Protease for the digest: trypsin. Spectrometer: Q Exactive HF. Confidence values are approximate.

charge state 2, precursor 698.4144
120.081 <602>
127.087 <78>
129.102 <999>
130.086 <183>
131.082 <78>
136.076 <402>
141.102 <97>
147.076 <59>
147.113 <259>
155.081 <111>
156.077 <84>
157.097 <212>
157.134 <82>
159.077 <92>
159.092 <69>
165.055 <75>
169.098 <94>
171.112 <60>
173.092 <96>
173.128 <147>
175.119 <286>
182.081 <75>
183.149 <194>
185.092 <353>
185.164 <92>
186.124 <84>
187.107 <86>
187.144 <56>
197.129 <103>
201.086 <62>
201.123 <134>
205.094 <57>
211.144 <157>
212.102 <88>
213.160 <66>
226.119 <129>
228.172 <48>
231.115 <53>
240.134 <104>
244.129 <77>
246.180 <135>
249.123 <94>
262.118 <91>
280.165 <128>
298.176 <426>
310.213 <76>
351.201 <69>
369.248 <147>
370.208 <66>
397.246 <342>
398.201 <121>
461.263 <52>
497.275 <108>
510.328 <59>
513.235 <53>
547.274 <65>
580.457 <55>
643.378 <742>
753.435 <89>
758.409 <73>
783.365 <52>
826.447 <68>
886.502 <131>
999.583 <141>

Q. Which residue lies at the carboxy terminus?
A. That is lysine (K).

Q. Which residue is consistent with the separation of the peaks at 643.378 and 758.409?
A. The step is 115.031; aspartate (D) has residue mass 115.027 and matches it.

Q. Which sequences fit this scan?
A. {"SPIVIKDPGSGVVK": "99%"}

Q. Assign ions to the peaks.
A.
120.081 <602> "unassigned"
127.087 <78> "unassigned"
129.102 <999> "y1-H2O"
130.086 <183> "y1-NH3"
131.082 <78> "unassigned"
136.076 <402> "unassigned"
141.102 <97> "unassigned"
147.076 <59> "unassigned"
147.113 <259> "y1"
155.081 <111> "unassigned"
156.077 <84> "unassigned"
157.097 <212> "a2"
157.134 <82> "unassigned"
159.077 <92> "unassigned"
159.092 <69> "unassigned"
165.055 <75> "unassigned"
169.098 <94> "unassigned"
171.112 <60> "unassigned"
173.092 <96> "unassigned"
173.128 <147> "unassigned"
175.119 <286> "unassigned"
182.081 <75> "unassigned"
183.149 <194> "unassigned"
185.092 <353> "b2"
185.164 <92> "unassigned"
186.124 <84> "unassigned"
187.107 <86> "unassigned"
187.144 <56> "unassigned"
197.129 <103> "unassigned"
201.086 <62> "unassigned"
201.123 <134> "unassigned"
205.094 <57> "unassigned"
211.144 <157> "unassigned"
212.102 <88> "unassigned"
213.160 <66> "unassigned"
226.119 <129> "int SGV-H2O"
228.172 <48> "y2-H2O"
231.115 <53> "unassigned"
240.134 <104> "unassigned"
244.129 <77> "int SGV"
246.180 <135> "y2"
249.123 <94> "unassigned"
262.118 <91> "unassigned"
280.165 <128> "b3-H2O"
298.176 <426> "b3"
310.213 <76> "int PIV"
351.201 <69> "unassigned"
369.248 <147> "a4"
370.208 <66> "unassigned"
397.246 <342> "b4"
398.201 <121> "int KDPG"
461.263 <52> "unassigned"
497.275 <108> "int PGSGVV"
510.328 <59> "b5"
513.235 <53> "unassigned"
547.274 <65> "unassigned"
580.457 <55> "unassigned"
643.378 <742> "y7"
753.435 <89> "unassigned"
758.409 <73> "y8"
783.365 <52> "unassigned"
826.447 <68> "unassigned"
886.502 <131> "y9"
999.583 <141> "y10"